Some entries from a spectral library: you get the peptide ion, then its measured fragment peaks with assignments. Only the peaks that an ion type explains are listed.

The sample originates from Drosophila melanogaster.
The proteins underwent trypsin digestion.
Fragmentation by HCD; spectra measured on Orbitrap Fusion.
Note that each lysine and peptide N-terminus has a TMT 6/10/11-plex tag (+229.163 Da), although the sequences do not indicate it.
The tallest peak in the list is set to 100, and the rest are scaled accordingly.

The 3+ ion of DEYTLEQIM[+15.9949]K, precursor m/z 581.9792
136.0759 8 immonium Y
187.1443 4 int. TL-CO
197.1286 6 int. TL-H2O
215.1392 6 int. TL
230.1605 14 y2-CH4SO++
230.1701 36 whole tag
240.0981 13 int. EQ-H2O
243.1340 7 int. LE
258.1086 5 int. EQ
262.1593 5 y2++
286.7022 4 y3-CH4SO++
318.7013 5 y3++
345.1973 11 b1+
376.2759 63 y1+
446.2453 8 a2+
459.3132 87 y2-CH4SO+
474.2401 40 b2+
505.2991 4 y2-H2O+
523.3117 63 y2+
572.3977 39 y3-CH4SO+
609.3090 11 a3+
636.3964 23 y3+
637.3040 50 b3+
700.4567 13 y4-CH4SO+
710.3571 16 a4+
720.3415 56 b4-H2O+
738.3520 100 b4+
747.4286 5 y4-NH3+
764.4552 7 y4+
823.4417 12 a5+
829.4998 6 y5-CH4SO+
833.4260 12 b5-H2O+
851.4365 48 b5+
952.4845 6 a6+
980.4791 37 b6+
1108.5378 13 b7+
Reliability: 99%

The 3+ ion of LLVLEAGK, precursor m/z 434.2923
188.6413 2 y1++
215.1389 4 int. LE-CO
217.1521 2 y2++
230.1700 24 whole tag
243.1337 4 int. LE
252.6705 1 y3++
315.2589 10 a1+
343.2538 39 b1+
376.2752 19 y1+
428.3429 9 a2+
456.3378 94 b2+
504.3338 50 y3+
527.4114 12 a3+
555.4061 100 b3+
615.3657 11 y4-H2O+
633.3763 18 y4+
640.4958 3 a4+
668.4904 30 b4+
746.4608 2 y5+
769.5378 2 a5+
797.5330 10 b5+
Reliability: 99%

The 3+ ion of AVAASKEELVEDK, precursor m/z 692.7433
230.1700 100 whole tag
273.2121 13 a1+
301.2069 33 b1+
372.2803 8 a2+
376.2753 55 y1+
400.2753 23 b2+
471.3123 15 b3+
491.3026 13 y2+
542.3495 11 b4+
558.3444 8 b7++
620.3449 18 y3+
622.8657 19 b8++
623.3672 23 b8++ M+1
629.3809 5 b5+
679.4081 12 b9++
679.9092 16 b9++ M+1
719.4134 15 y4+
728.9416 6 b10++
729.4435 10 b10++ M+1
832.4946 9 y5+
838.9767 7 y11++
850.9769 10 b12++
1090.5762 6 y7+
1091.5762 6 y7+ M+1
Reliability: 99%

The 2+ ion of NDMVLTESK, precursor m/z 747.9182
230.1703 100 whole tag
316.2184 8 a1+
344.2133 29 b1+
376.2760 23 y1+
459.2405 38 b2+
463.3082 15 y2+
562.2861 3 a3+
590.2813 24 b3+
592.3522 6 y3+
661.3552 7 a4+
689.3498 20 b4+
693.3990 14 y4+
739.4058 4 prec-NH3++
802.4343 13 b5+
806.4833 15 y5+
903.4826 5 b6+
905.5521 6 y6+
1032.5253 4 b7+
1036.5929 6 y7+
Reliability: 99%

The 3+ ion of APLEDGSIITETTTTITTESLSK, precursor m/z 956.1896
197.1283 10 int. IT-H2O
213.0869 10 int. TE-H2O
215.1387 9 int. IT
230.1700 100 whole tag
231.0973 10 int. TE
273.2122 12 a1+
301.2070 14 b1+
376.2752 83 y1+
463.3072 57 y2+
511.3435 13 b3+
576.3912 21 y3+
640.3868 16 b4+
663.4231 37 y4+
755.4130 73 b5+
792.4655 25 y5+
812.4344 9 b6+
881.4564 39 b7-H2O+
893.5140 24 y6+
899.4665 54 b7+
950.1889 11 prec-H2O+++
984.5558 8 y16++
994.5620 47 y7+
1012.5497 72 b8+
1107.6453 17 y8+
1125.6343 44 b9+
1208.6865 11 y9+
1226.6805 11 b10+
1355.7229 16 b11+
Reliability: 99%

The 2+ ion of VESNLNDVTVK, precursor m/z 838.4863
230.1702 100 whole tag
301.2436 30 a1+
329.2385 37 b1+
376.2756 72 y1+
430.2863 12 a2+
458.2812 43 b2+
475.3441 30 y2+
517.3179 6 a3+
545.3134 17 b3+
576.3920 44 y3+
631.3615 9 a4+
641.3458 4 b4-H2O+
657.4500 2 y4-H2O+
659.3565 41 b4+
675.4604 48 y4+
744.4459 12 a5+
772.4407 24 b5+
790.4879 13 y5+
829.4806 12 prec-H2O++
829.9745 28 prec-NH3++
858.4885 2 a6+
886.4828 15 b6+
904.5322 20 y6+
983.5007 3 b7-H2O+
984.4838 8 b7-NH3+
1001.5106 81 b7+
1017.6147 10 y7+
1072.5842 3 a8+
1083.5529 2 b8-NH3+
1100.5786 24 b8+
1131.6577 6 y8+
1183.6154 8 b9-H2O+
1201.6243 16 b9+
1218.6899 12 y9+
1282.6844 5 b10-H2O+
1300.6953 9 b10+
1329.7223 3 y10-H2O+
1347.7323 13 y10+
Reliability: 99%